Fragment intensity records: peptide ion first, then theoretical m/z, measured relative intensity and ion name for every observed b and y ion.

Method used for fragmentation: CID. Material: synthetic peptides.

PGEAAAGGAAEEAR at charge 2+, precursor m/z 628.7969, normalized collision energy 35
246.16 11 y2
284.12 24 b3
355.16 29 b4
375.20 7 y3
380.68 4 y8^2
416.20 4 y9^2
426.20 26 b5
451.72 4 y10^2
487.24 2 y11^2
497.24 45 b6
504.24 7 y4
551.76 4 y12^2
554.26 13 b7
575.28 14 y5
580.27 4 y13^2
611.28 27 b8
646.32 11 y6
682.32 7 b9
703.34 26 y7
753.35 5 b10
760.36 100 y8
831.40 76 y9
882.40 5 b11
902.43 35 y10
973.47 17 y11
1011.44 14 b12
1082.47 3 b13
1102.51 4 y12
1159.53 4 y13

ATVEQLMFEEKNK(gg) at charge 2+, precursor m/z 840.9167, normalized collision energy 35
261.16 14 y1
375.20 27 y2
401.20 7 b4
454.73 1 y6^2
503.29 37 y3
529.26 9 b5
576.79 1 y8^2
632.34 49 y4
640.82 3 y9^2
642.35 22 b6
705.34 11 y10^2
710.84 2 b12^2
754.87 39 y11^2
761.38 49 y5
773.39 23 b7
805.40 5 y12^2
908.45 100 y6
920.45 14 b8
1039.49 91 y7
1049.50 15 b9
1152.57 39 y8
1178.54 17 b10
1280.63 13 y9
1306.63 10 b11
1409.67 7 y10
1420.68 25 b12
1508.74 1 y11

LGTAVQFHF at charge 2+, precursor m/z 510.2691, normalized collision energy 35
166.09 4 y1
171.11 6 b2
272.16 16 b3
303.15 12 y2
339.17 6 y5^2
343.20 22 b4
425.22 66 y7^2
427.73 26 b8^2
442.27 34 b5
450.21 38 y3
453.73 12 y8^2
570.32 28 b6
578.27 84 y4
677.34 100 y5
717.39 6 b7
748.38 44 y6
849.43 34 y7
854.45 6 b8
906.45 20 y8

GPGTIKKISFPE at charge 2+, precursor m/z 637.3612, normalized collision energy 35
212.10 1 b3
245.11 80 y2
313.15 3 b4
392.18 10 y3
398.26 4 b8^2
426.23 5 b5
479.21 2 y4
481.29 2 y8^2
515.31 8 b10^2
531.81 9 y9^2
554.33 14 b6
560.32 8 y10^2
563.83 24 b11^2
592.30 3 y5
608.85 8 y11^2
682.42 6 b7
720.39 11 y6
795.51 16 b8
848.49 19 y7
882.54 16 b9
961.57 9 y8
1029.61 100 b10
1062.62 2 y9
1119.64 3 y10
1126.66 1 b11

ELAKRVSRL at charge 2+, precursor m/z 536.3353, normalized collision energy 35
314.17 2 b3
375.24 3 y3
379.75 3 y6^2
415.27 22 y7^2
442.27 3 b4
470.79 100 b8^2
471.81 67 y8^2
474.30 8 y4
598.37 2 b5
630.40 3 y5
784.47 2 b7

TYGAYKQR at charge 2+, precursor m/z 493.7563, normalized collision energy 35
175.12 45 y1
265.12 12 b2
297.67 11 y4^2
303.18 12 y2
322.14 16 b3
361.70 81 y6^2
393.18 100 b4
406.70 20 b7^2
431.27 14 y3
443.23 24 y7^2
594.34 28 y4
665.37 5 y5
722.39 41 y6
812.39 28 b7